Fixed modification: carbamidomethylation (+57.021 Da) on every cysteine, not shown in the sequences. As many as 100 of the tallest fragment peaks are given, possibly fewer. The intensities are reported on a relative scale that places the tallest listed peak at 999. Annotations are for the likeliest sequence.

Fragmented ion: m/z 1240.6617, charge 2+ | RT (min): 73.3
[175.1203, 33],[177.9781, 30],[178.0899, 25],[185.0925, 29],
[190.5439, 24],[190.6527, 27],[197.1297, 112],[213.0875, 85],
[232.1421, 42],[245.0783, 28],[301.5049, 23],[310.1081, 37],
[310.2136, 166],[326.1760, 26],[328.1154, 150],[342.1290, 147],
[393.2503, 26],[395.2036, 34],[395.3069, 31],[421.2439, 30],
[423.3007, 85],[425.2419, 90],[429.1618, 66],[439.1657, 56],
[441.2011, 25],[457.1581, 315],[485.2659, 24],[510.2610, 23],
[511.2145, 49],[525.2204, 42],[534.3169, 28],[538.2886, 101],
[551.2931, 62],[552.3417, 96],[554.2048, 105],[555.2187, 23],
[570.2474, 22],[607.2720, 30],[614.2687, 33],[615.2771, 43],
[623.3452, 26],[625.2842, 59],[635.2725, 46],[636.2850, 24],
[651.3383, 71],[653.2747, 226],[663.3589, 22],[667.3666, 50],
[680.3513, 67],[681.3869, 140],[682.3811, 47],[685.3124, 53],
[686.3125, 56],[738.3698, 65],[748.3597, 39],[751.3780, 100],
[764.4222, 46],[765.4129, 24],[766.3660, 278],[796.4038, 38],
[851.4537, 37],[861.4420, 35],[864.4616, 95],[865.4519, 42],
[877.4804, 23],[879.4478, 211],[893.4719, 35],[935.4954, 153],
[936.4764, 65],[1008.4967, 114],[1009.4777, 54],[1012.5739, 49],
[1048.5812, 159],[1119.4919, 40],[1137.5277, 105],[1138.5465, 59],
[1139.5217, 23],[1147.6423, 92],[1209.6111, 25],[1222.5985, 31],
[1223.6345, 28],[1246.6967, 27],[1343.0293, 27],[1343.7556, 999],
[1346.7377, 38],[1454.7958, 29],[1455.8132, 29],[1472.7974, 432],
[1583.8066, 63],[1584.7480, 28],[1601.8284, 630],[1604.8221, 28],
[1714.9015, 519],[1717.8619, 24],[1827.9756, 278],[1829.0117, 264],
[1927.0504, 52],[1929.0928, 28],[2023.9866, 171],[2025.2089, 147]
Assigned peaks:
- y1, 175.1203
- y2, 232.1421
- y3, 395.2036
- y4, 551.2931
- y6, 751.3780
- y7, 864.4616
- y8, 935.4954
- y9, 1048.5812
- y10, 1147.6423
- y11, 1246.6967
- y12, 1343.7556
- y13, 1472.7974
- y14, 1601.8284
- y18^2, 1012.5739
- b2, 213.0875
- b3, 328.1154
- b4, 457.1581
- b5, 554.2048
- b6, 653.2747
- b7, 766.3660
- b8, 879.4478
- b9, 1008.4967
- b10, 1137.5277
- y13-18, 1454.7958
- y13-17, 1455.8132
- b3-18, 310.1081
- b6-18, 635.2725
- b7-18, 748.3597
- b8-18, 861.4420
- a2, 185.0925
- a4, 429.1618
- a6, 625.2842
- a7, 738.3698
- a8, 851.4537
- int. PV, 197.1297
- int. DE, 245.0783
- int. PVL, 310.2136
- int. PDE, 342.1290
- int. EPVV, 425.2419
- int. DEPV, 441.2011
- int. PVLLE, 552.3417
- int. PDEPVL, 651.3383
- int. PVLLEE, 681.3869
Proposed peptides:
- DPDEPVLLEEPVVLALAEK[+27.9949]YGR (prob. 90%)
Formula: C112H178N26O37 | Error: +9.8 ppm | Intensity explained: 64% | Bonds covered: 19 of 21 | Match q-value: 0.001 | From protein: Aldo-keto reductase family 1 member A1 (AKR1A1, P14550) | Species: Homo sapiens | Order taken from the database: D1-P2, A17-E18

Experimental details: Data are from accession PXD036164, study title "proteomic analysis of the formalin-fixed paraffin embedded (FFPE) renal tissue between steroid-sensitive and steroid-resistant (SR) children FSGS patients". The sample material stems from Homo sapiens. Experimental condition: material: kidney biopsy, formalin-fixed paraffin-embedded; clinical group: focal segmental glomerulosclerosis (children). Digestion was done with trypsin. The peptide ions were fragmented by HCD; the mass spectrometer was Q Exactive HF.